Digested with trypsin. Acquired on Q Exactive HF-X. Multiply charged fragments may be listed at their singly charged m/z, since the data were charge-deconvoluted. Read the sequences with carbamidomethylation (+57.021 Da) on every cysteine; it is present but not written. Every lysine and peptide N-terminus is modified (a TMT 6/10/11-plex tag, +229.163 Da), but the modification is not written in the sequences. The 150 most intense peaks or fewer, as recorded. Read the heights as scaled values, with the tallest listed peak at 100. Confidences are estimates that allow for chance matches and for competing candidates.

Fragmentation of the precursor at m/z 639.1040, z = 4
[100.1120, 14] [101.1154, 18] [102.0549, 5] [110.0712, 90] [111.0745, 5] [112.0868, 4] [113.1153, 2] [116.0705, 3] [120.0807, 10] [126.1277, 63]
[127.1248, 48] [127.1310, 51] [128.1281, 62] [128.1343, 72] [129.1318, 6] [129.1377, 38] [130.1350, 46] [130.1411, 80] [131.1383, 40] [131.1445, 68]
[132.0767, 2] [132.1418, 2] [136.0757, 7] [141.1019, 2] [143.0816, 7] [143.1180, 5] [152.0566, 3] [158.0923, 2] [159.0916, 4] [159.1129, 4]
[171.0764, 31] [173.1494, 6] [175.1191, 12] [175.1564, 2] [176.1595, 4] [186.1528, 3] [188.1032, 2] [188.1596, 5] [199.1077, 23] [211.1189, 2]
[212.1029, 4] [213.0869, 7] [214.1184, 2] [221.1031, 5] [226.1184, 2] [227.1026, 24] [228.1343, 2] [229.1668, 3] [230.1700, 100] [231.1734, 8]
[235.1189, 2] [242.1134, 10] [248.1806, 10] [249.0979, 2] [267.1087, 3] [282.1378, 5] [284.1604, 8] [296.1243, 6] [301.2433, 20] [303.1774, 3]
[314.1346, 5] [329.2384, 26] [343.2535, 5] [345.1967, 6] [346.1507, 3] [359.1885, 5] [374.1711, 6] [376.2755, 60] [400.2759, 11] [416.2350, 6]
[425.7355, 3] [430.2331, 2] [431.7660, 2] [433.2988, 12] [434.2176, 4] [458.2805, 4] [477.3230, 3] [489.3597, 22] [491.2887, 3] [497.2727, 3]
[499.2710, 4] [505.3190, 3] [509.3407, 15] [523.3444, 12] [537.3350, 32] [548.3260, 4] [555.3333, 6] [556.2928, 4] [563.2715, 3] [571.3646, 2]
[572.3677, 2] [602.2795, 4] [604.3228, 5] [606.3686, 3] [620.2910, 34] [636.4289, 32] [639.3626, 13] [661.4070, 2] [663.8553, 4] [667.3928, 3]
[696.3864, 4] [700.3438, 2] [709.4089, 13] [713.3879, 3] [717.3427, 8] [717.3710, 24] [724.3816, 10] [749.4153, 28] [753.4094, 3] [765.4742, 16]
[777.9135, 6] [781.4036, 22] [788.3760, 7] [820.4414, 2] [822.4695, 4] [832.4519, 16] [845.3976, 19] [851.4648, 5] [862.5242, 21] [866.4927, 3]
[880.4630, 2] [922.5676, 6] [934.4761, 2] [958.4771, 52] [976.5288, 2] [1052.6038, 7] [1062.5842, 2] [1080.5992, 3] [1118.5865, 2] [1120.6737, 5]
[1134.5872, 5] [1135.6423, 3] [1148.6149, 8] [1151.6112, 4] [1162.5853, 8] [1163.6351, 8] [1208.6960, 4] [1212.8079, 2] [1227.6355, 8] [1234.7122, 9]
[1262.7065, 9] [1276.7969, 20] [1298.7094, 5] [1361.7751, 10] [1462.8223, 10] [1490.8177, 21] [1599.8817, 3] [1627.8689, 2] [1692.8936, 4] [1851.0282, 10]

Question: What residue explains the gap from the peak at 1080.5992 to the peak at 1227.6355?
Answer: Peak-to-peak difference 147.0363; matches methionine (M) with oxidation, residue mass 147.0354.

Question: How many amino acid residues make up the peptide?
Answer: 18 residues.

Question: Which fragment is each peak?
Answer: y1 +K = 376.2755; y2 +L = 489.3597; y3 +F = 636.4289; y4 +E = 765.4742; y5 +P = 862.5242; y5++ = 431.7660; b1 +V = 329.2384; b3 +PE = 555.3333; b8 = 1080.5992; b9 +M[Oxidation] = 1227.6355; b10++ +V = 663.8553; b11++ +V = 713.3879; b12++ +E = 777.9135; y6-H2O++ = 491.2887; b8-H2O = 1062.5842; b9-CH4SO = 1163.6351; b10-CH4SO = 1262.7065; b11-CH4SO = 1361.7751; b12-CH4SO = 1490.8177; b13-CH4SO = 1627.8689; a1 = 301.2433; a8 = 1052.6038; internal PEF = 374.1711; immonium E = 102.0549; immonium H = 110.0712; immonium R-NH3 = 112.0868; immonium F = 120.0807; whole tag = 230.1700; reporter = 126.1277; reporter = 127.1248; reporter = 127.1310; reporter = 128.1281; reporter = 128.1343; reporter = 129.1318; reporter = 129.1377; reporter = 130.1350; reporter = 130.1411; reporter = 131.1383; reporter = 131.1445; immonium H 13C = 111.0745; reporter 13C = 132.1418; whole tag 13C = 231.1734

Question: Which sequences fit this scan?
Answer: VPEARPNSM[Oxidation]VVEHPEFLK
How sure: confident

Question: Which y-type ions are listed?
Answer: y1, y2, y3, y4 and y5.

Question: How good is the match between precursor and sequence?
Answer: Using the theoretical m/z of 639.1029, one obtains an error of +1.7 ppm.

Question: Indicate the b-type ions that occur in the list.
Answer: b1, b3, b8, b9, b10, b11 and b12.